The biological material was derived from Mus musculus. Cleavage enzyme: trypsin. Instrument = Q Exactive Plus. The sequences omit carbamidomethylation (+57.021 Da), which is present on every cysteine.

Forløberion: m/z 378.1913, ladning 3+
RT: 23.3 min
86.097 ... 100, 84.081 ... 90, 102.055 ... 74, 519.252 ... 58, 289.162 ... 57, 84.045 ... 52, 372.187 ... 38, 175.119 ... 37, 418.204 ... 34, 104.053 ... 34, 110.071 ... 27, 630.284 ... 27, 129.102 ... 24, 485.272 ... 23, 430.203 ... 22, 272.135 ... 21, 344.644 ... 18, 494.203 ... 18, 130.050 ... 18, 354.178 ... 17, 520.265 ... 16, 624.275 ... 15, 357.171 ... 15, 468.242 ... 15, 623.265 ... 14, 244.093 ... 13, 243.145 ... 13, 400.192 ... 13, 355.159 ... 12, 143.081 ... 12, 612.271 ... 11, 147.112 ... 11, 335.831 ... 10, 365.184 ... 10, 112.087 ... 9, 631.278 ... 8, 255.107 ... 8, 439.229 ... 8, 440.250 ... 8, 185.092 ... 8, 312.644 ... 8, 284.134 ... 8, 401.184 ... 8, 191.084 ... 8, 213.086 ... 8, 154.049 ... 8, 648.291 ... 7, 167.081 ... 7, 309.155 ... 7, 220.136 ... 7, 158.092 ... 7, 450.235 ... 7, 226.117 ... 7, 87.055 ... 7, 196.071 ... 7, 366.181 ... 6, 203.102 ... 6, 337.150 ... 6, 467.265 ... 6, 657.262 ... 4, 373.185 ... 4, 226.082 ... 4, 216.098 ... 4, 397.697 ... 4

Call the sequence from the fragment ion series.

Since the precursor at m/z 378.1913 has charge 3+, its neutral mass is 1131.552 Da.

y-ion ladder, read starting at the C-terminus, from H2O plus a proton (19.018):
y1 175.119: +156.101 = R
y2 289.162: +114.043 = N
y3 418.204: +129.042 = E
y4 519.252: +101.048 = T
y5 648.291: +129.039 = E
Delta (MH+ - last y): 484.27 = a gap, left open

The b-ion series, read from the N-terminus, with a start of 1.007 (one proton):
b2 243.145: +242.138 = possibly E + L/I, or K + N
b3 372.187: +129.042 = E
b4 485.272: +113.085 = L/I

What the steps support is [gap 242.138]ELETENR; they leave the rest open. Any L could be I.

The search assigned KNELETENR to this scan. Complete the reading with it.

242.138: KN, 242.138 by calculation
Peptide mass: 1131.552 Da (calculated).

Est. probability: 99%
Peak identities:
84.045 imm(E-H2O)
84.081 imm(K-NH3)
86.097 imm(L/I)
87.055 imm(N)
102.055 imm(E)
112.087 imm(R-NH3)
158.092 y1-NH3
175.119 y1
216.098 int NE-CO
226.082 int NE-H2O
226.117 b2-NH3
243.145 b2
244.093 int NE
272.135 y2-NH3
289.162 y2
354.178 b3-H2O
355.159 b3-NH3
372.187 b3
400.192 y3-H2O
418.204 y3
467.265 b4-H2O
468.242 b4-NH3
485.272 b4
519.252 y4
630.284 y5-H2O
648.291 y5